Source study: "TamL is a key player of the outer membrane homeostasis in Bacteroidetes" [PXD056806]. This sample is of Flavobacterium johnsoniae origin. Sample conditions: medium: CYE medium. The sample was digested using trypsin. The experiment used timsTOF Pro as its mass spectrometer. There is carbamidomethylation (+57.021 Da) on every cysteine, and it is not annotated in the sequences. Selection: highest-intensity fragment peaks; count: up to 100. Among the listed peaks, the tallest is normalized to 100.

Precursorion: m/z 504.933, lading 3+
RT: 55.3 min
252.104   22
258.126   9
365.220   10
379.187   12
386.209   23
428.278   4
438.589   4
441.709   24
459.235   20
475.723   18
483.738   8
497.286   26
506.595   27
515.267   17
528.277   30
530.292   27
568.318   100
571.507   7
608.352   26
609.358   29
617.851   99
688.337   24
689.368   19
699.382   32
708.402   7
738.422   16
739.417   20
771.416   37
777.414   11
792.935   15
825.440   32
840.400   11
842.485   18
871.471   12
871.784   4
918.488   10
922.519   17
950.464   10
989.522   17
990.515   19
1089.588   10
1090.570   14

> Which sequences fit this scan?
DYVGRPSPLYFAK (prob. 99%)

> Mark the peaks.
y3 = 365.220, b7-H2O^2+ = 379.187, y4 = 528.277, y10^2+ = 568.318, y11^2+ = 617.851, b6 = 688.337, y12^2+ = 699.382, y6 = 738.422, y7 = 825.440, y8 = 922.519

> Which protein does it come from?
Tryptophan synthase beta chain (trpB, A0A1M5JDA4), residues 53 to 65.